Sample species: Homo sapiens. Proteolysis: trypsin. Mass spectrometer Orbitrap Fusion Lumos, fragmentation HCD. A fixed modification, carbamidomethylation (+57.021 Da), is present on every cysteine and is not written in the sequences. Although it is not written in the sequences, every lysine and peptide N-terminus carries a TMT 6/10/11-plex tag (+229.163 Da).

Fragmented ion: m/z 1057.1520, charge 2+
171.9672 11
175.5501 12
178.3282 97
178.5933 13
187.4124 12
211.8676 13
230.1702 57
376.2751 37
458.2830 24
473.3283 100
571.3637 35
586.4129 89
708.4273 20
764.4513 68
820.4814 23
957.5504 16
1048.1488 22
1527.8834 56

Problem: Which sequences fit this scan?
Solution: EVLHKFTVDLPK - almost certain

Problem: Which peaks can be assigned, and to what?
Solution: 376.2751 -> y1; 473.3283 -> y2; 586.4129 -> y3; 458.2830 -> b2; 571.3637 -> b3; 708.4273 -> b4; 1527.8834 -> b9; 764.4513 -> b9²⁺; 1048.1488 -> precursor-H2O²⁺; 230.1702 -> whole tag